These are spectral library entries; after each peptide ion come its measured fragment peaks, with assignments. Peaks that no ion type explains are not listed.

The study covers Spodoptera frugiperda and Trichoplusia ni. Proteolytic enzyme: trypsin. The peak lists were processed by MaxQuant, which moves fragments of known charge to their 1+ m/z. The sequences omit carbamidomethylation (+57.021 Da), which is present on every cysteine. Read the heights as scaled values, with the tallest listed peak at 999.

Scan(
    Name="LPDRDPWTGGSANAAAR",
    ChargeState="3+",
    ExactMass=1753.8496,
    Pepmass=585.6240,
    peaks=[(774.385, 999, "y9"), (875.432, 573, "y10"), (1641.774, 555, "y16"), (175.119, 493, "y1"), (502.273, 412, "y5"), (597.298, 369, "b5"), (717.364, 340, "y8"), (159.092, 325, "imm W"), (573.311, 231, "y6"), (484.215, 218, "PDRD internal"), (660.343, 185, "y7"), (317.193, 164, "y3"), (1544.720, 133, "y15"), (1158.565, 126, "y12"), (694.350, 125, "b6"), (1429.690, 109, "y14"), (246.156, 99, "y2"), (183.149, 95, "a2")]
)
Match probability: 99%

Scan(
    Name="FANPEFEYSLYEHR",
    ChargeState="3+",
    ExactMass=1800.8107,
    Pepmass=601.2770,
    peaks=[(120.081, 999, "imm F"), (191.118, 280, "a2"), (136.076, 234, "imm Y"), (175.119, 213, "y1"), (604.284, 213, "y4"), (312.178, 203, "y2"), (804.400, 201, "y6"), (227.103, 188, "PE internal"), (1243.575, 188, "y9"), (967.463, 177, "y7"), (219.113, 174, "b2"), (199.108, 128, "PE-CO internal"), (1096.507, 111, "y8"), (717.370, 94, "y5"), (110.072, 78, "imm H"), (441.221, 72, "y3"), (374.171, 71, "PEF internal"), (277.118, 71, "EF internal"), (173.129, 59, "SL-CO internal"), (503.214, 58, "PEFE internal"), (212.103, 50, "NP internal"), (259.107, 41, "EF-H2O internal"), (1372.623, 40, "y10"), (201.124, 34, "SL internal"), (333.156, 34, "b3"), (249.122, 34, "EF-CO internal"), (341.146, 29, "NPE internal"), (1078.494, 28, "y8-H2O"), (186.088, 27, "AN internal"), (295.150, 26, "y2-NH3"), (158.093, 24, "y1-NH3")]
)
Match probability: 99%

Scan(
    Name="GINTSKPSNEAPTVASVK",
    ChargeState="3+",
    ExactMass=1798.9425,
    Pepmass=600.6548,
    peaks=[(143.118, 999, "a2"), (701.419, 653, "y7"), (129.102, 398, "y1-H2O"), (171.113, 240, "b2"), (1199.627, 199, "y12"), (159.113, 188, "SV-CO internal"), (216.098, 168, "NT internal"), (216.134, 151, "SK internal"), (147.113, 136, "y1"), (404.250, 101, "y4"), (333.213, 88, "y3"), (772.458, 80, "y8"), (503.318, 78, "y5"), (604.368, 76, "y6"), (499.214, 75, "PSNEA internal"), (130.086, 66, "y1-NH3"), (369.215, 66, "APTV internal"), (298.173, 65, "PTV internal"), (428.176, 65, "PSNE internal"), (188.103, 60, "NT-CO internal"), (199.108, 60, "PT internal"), (280.164, 53, "PTV-H2O internal"), (1181.606, 52, "y12-H2O"), (198.087, 50, "NT-H2O internal"), (181.097, 49, "PT-H2O internal"), (285.156, 48, "b3"), (187.107, 43, "SV internal"), (198.124, 35, "SK-H2O internal"), (201.123, 34, "TV internal"), (246.181, 34, "y2"), (341.182, 31, "b7-NH3 2+"), (1327.728, 29, "y13"), (683.412, 29, "y7-H2O"), (270.145, 28, "APT internal"), (1102.575, 28, "y11"), (899.452, 27, "b9")]
)
Match probability: 99%

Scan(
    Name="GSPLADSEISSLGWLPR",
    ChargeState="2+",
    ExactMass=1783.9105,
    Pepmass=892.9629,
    peaks=[(915.504, 999, "y8"), (1359.692, 921, "y12"), (1430.727, 903, "y13"), (183.149, 839, "PL-CO internal"), (1244.664, 713, "y11"), (1028.590, 686, "y9"), (272.172, 632, "y2"), (397.209, 594, "PLAD internal"), (211.144, 532, "PL internal"), (628.359, 418, "y5"), (224.103, 383, "b3-H2O"), (1157.631, 361, "y10"), (282.182, 344, "PLA internal"), (385.256, 343, "y3"), (828.473, 309, "y7"), (175.119, 307, "y1"), (1543.809, 194, "y14"), (242.114, 190, "b3"), (171.113, 176, "LG internal"), (255.146, 167, "y2-NH3"), (327.203, 163, "a4"), (741.443, 158, "y6"), (201.124, 153, "IS internal"), (173.129, 144, "IS-CO internal"), (613.283, 138, "PLADSE internal"), (1412.726, 127, "y13-H2O"), (185.129, 117, "LA internal"), (426.236, 114, "b5"), (355.198, 109, "b4"), (408.224, 93, "b5-H2O"), (143.118, 91, "LG-CO internal"), (571.336, 90, "y4"), (243.135, 81, "EI internal"), (280.166, 78, "SPL-H2O internal"), (157.134, 76, "LA-CO internal"), (298.175, 76, "SPL internal")]
)
Match probability: 99%

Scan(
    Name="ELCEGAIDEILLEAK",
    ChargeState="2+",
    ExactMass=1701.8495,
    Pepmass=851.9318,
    peaks=[(133.043, 999, "imm C(cam)"), (215.139, 605, "a2"), (347.102, 506, "CEG internal"), (385.154, 431, "b3-H2O"), (290.080, 425, "CE internal"), (218.150, 356, "y2"), (1171.656, 342, "y11"), (930.513, 330, "y8"), (460.277, 318, "y4"), (573.361, 306, "y5"), (358.161, 290, "IDE internal"), (1043.598, 264, "y9"), (329.182, 258, "y3-H2O"), (471.245, 237, "IDEI internal"), (347.192, 229, "y3"), (243.134, 214, "b2"), (262.085, 197, "CE-CO internal"), (571.215, 185, "b5-H2O"), (225.123, 182, "b2-H2O"), (147.113, 175, "y1"), (418.138, 170, "CEGA internal"), (129.102, 146, "y1-H2O"), (403.164, 131, "b3"), (815.488, 122, "y7"), (1300.699, 118, "y12"), (686.446, 100, "y6"), (356.218, 97, "EIL internal"), (1114.641, 94, "y10"), (245.078, 89, "DE internal"), (642.254, 87, "b6-H2O"), (227.175, 85, "IL internal"), (242.150, 77, "GAI internal"), (130.086, 74, "y1-NH3"), (514.196, 58, "b4-H2O"), (429.195, 56, "AIDE internal"), (314.170, 52, "LEA internal"), (200.139, 52, "y2-H2O"), (201.123, 47, "y2-NH3"), (272.069, 45, "CE-H2O internal")]
)
Match probability: 99%

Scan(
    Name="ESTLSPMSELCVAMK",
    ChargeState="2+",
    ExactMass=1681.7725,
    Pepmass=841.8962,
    peaks=[(1165.541, 999, "y10"), (300.119, 733, "b3-H2O"), (147.113, 521, "y1"), (129.102, 386, "y1-H2O"), (1252.575, 366, "y11"), (937.447, 341, "y8"), (318.130, 284, "b3"), (199.071, 243, "b2-H2O"), (130.087, 227, "y1-NH3"), (721.374, 217, "y6"), (608.290, 216, "y5"), (445.176, 207, "PMSE internal"), (558.260, 205, "PMSEL internal"), (349.190, 194, "y3"), (217.081, 191, "b2"), (500.235, 162, "b5-H2O")]
)
Match probability: 99%